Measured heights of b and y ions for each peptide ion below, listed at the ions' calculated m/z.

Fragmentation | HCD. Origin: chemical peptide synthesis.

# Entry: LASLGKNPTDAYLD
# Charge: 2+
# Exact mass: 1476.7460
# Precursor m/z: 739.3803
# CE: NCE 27
134.045=0.03 y1
185.128=0.42 b2
247.129=1.00 y2
272.160=0.29 b3
385.245=0.07 b4
410.192=0.19 y3
442.266=0.06 b5
499.269=0.38 b10^2
534.788=0.93 b11^2
570.361=0.10 b6
603.804=0.01 y11^2
616.320=0.46 b12^2
647.320=0.06 y12^2
672.862=0.14 b13^2
684.404=0.16 b7
781.457=0.03 b8
794.357=0.14 y7
882.504=0.09 b9
908.400=0.04 y8
997.531=0.14 b10
1036.495=0.04 y9
1068.568=0.83 b11
1093.516=0.29 y10
1206.600=0.07 y11
1231.632=0.74 b12
1293.632=0.13 y12
1364.669=0.03 y13
$$$$

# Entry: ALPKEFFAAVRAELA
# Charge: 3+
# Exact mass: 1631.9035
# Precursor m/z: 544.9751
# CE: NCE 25
185.128=0.25 b2
203.139=0.16 y2
365.216=0.05 y7^2
417.231=0.06 b7^2
452.750=0.08 b8^2
559.320=0.11 y5
615.853=0.06 b11^2
651.372=0.05 b12^2
658.388=0.22 y6
676.372=0.04 y12^2
686.387=0.14 b6
715.893=0.87 b13^2
724.898=1.00 y13^2
729.425=0.32 y7
772.435=0.47 b14^2
800.462=0.21 y8
833.456=0.15 b7
904.493=0.04 b8
947.531=0.03 y9
975.530=0.04 b9
$$$$

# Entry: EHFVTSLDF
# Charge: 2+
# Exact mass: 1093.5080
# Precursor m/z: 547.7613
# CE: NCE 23
166.086=0.99 y1
267.109=0.04 b2
281.113=0.83 y2
394.197=0.04 y3
407.708=0.04 b7^2
414.177=0.08 b3
465.222=0.18 b8^2
481.229=0.03 y4
513.246=0.18 b4
582.277=0.04 y5
614.293=0.17 b5
701.325=0.20 b6
814.409=0.30 b7
929.436=1.00 b8
$$$$

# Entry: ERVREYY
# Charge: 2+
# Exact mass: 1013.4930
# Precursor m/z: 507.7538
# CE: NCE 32
182.081=0.59 y1
271.164=0.22 b4^2
286.151=0.09 b2
335.685=0.50 b5^2
345.145=0.14 y2
385.219=0.04 b3
417.217=0.44 b6^2
443.233=1.00 y6^2
541.320=0.03 b4
630.288=0.10 y4
729.357=0.36 y5
$$$$

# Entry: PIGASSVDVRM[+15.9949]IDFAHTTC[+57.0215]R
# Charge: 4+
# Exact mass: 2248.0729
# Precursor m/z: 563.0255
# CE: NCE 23
211.144=0.14 b2
337.656=0.04 y5^2
446.708=0.11 y7^2
508.247=0.39 y12^3
537.245=0.07 y4
637.633=0.07 y16^3
674.304=0.07 y5
679.343=0.07 b13^2
680.319=1.00 y18^3
718.014=0.14 y19^3
727.362=0.11 b8
$$$$

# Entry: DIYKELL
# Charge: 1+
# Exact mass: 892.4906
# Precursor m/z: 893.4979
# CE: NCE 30
132.102=0.01 y1
229.118=0.16 b2
374.229=0.01 y3
392.182=0.25 b3
502.324=0.29 y4
520.277=0.20 b4
649.319=0.94 b5
665.387=0.22 y5
762.403=1.00 b6
778.471=0.04 y6
$$$$

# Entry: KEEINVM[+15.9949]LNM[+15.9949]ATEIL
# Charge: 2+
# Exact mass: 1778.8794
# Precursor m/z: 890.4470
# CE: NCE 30
132.102=0.15 y1
245.186=0.44 y2
258.145=0.07 b2
374.229=0.07 y3
387.187=0.13 b3
500.271=0.26 b4
544.276=0.17 b9^2
614.314=0.17 b5
617.794=1.00 b10^2
653.312=0.25 b11^2
703.836=0.29 b12^2
713.383=0.63 b6
768.358=0.33 b13^2
824.900=0.24 b14^2
860.418=0.32 b7
973.502=0.31 b8
1067.511=0.09 y9
1087.545=0.24 b9
1234.581=0.10 b10
1305.618=0.10 b11
1535.708=0.07 b13
$$$$

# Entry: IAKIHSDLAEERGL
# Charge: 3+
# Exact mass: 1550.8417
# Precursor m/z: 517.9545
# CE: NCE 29
132.102=0.12 y1
185.128=0.18 b2
189.123=0.04 y2
282.187=0.04 b5^2
313.223=0.03 b3
325.703=0.03 b6^2
337.677=0.04 y6^2
345.224=0.04 y3
383.216=0.32 b7^2
394.219=0.03 y7^2
439.758=0.12 b8^2
474.267=0.22 y4
475.277=0.12 b9^2
539.798=0.03 b10^2
563.366=0.06 b5
563.778=0.26 y10^2
603.310=0.33 y5
604.320=0.10 b11^2
620.320=0.15 y11^2
674.347=0.46 y6
684.367=0.51 y12^2
710.881=0.15 b13^2
719.886=1.00 y13^2
765.425=0.10 b7
787.431=0.17 y7
902.458=0.10 y8
989.490=0.14 y9
1126.549=0.07 y10
1239.633=0.01 y11
$$$$

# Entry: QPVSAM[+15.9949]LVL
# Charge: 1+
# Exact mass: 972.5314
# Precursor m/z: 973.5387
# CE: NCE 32
226.119=0.26 b2
325.187=1.00 b3
412.219=0.15 b4
483.256=0.30 b5
630.292=0.41 b6
743.376=0.59 b7
842.444=0.30 b8
$$$$